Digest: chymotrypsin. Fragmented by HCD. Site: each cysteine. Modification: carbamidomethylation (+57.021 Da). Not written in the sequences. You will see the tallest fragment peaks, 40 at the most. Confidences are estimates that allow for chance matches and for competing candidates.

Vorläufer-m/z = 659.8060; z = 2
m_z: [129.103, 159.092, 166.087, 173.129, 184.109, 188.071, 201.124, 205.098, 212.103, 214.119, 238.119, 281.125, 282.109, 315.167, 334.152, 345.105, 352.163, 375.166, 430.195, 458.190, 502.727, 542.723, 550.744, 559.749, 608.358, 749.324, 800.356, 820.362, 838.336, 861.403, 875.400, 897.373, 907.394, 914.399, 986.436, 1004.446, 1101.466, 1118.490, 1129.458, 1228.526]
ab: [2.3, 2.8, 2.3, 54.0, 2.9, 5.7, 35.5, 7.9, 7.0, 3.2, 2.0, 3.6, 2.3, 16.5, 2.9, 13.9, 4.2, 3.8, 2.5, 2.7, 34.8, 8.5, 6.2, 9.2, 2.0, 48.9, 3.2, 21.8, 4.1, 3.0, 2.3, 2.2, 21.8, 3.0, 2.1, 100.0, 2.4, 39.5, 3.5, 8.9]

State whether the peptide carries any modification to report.
No, there is none to report.

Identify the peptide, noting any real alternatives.
TVNPSAPRCMW (prob. 0.99)

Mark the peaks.
y1 = 205.098 | y5 = 749.324 | y5++ = 375.166 | y6 = 820.362 | y7 = 907.394 | y8 = 1004.446 | y8++ = 502.727 | y9 = 1118.490 | y9++ = 559.749 | b2 = 201.124 | b3 = 315.167 | y8-H2O = 986.436 | y9-NH3 = 1101.466 | y9-H2O++ = 550.744 | a2 = 173.129 | NP-CO internal = 184.109 | NP internal = 212.103 | VN internal = 214.119 | immonium W = 159.092

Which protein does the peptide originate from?
Monocyte differentiation antigen CD14 (CD14, P08571), residues 264 to 274.

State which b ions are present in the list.
b2 and b3.